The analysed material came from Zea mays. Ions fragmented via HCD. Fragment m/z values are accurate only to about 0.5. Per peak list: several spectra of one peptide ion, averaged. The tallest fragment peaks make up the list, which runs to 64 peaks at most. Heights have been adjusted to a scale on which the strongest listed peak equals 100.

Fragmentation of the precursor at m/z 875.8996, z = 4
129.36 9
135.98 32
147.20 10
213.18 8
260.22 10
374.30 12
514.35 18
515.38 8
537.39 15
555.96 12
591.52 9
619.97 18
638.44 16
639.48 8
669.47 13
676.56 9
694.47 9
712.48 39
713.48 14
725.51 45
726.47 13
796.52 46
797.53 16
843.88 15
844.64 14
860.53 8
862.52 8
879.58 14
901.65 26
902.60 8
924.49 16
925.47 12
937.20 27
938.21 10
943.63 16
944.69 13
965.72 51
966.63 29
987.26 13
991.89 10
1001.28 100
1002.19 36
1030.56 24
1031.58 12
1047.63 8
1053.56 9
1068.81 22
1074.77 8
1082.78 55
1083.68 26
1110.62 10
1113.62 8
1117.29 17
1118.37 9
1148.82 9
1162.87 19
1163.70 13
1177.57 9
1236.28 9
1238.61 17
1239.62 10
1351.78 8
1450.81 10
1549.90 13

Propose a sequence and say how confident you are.
DRELPTPDEGAGLVVHDAGAYC(+57.02)M(+15.99)SM(+15.99)ASTYNLK - secure

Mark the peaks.
135.98 [Imm-Y] | 147.20 [y1] | 260.22 [y2] | 374.30 [y3] | 514.35 [b4] | 515.38 [b4+i] | 537.39 [y4] | 555.96 [b10(2+)] | 591.52 [b11(2+)] | 619.97 [b12(2+)] | 638.44 [y5] | 639.48 [y5+i] | 669.47 [y11(2+)] | 676.56 [b13(2+)] | 694.47 [b6-18] | 712.48 [b6] | 713.48 [b6+i] | 725.51 [y6] | 726.47 [y6+i] | 796.52 [y7] | 797.53 [y7+i] | 843.88 [b16(2+)] | 901.65 [b17(2+)] | 924.49 [b8] | 937.20 [b18(2+)] | 943.63 [y8] | 944.69 [y8+i] | 965.72 [b19(2+)] | 1001.28 [b20(2+)] | 1030.56 [y9] | 1031.58 [y9+i] | 1053.56 [b9] | 1082.78 [b21(2+)] | 1110.62 [b10] | 1162.87 [b22(2+)] | 1177.57 [y10] | 1236.28 [b23(2+)] | 1238.61 [b12] | 1239.62 [b12+i] | 1351.78 [b13] | 1450.81 [b14] | 1549.90 [b15]

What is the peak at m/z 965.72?
m/z 965.72 is due to b19(2+), that is, the first 19 residues (DRELPTPDEGAGLVVHDAG), charge 2+.

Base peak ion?
For m/z 1001.28, the assignment is b20(2+): the first 20 residues (DRELPTPDEGAGLVVHDAGA), charge 2+.